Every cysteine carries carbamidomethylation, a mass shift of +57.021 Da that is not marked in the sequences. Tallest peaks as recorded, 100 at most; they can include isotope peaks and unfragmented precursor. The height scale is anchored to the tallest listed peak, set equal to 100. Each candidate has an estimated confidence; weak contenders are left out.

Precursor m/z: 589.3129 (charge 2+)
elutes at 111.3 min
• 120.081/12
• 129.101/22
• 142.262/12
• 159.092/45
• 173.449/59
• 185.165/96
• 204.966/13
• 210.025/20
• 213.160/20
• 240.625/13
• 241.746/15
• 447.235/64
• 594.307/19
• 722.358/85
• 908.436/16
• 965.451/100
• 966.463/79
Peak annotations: y3+ +WNK 447.235 | y4+ +F 594.307 | y6+ +GA 722.358 | y7+ +W 908.436 | y8+ +G 965.451 | b2+ +VL 213.160 | y1-H2O+ 129.101 | a2+ 185.165 | imm F 120.081 | imm W 159.092
Interpretation: VLGWGAFWNK (prob. 0.99)
Calculated monoisotopic mass: 1176.6080 Da
Intensity explained: 69%
Backbone bonds with an ion: 5 of 9
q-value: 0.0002
Protein match: Diacylglycerol kinase kappa (DGKK, Q5KSL6)
Position in protein: 585-594
Protein's organism: Homo sapiens
Precursor neutral mass: 1176.611 Da
Residues the ladder does not order: V1-L2, G5-A6, W8-K10

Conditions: Taxon: Homo sapiens. The study asks how Sestrin2 activates AKT in liver cells and whether it acts through GATOR2 and mTORC2. HepG2 cells were transduced with adenovirus expressing GFP (control) or Flag-Sestrin2, and Flag immunoprecipitates were analysed by LC-MS/MS to identify Sestrin2 interaction partners. Protein cleavage by trypsin. Precursors were fragmented using HCD; instrument: Orbitrap Fusion.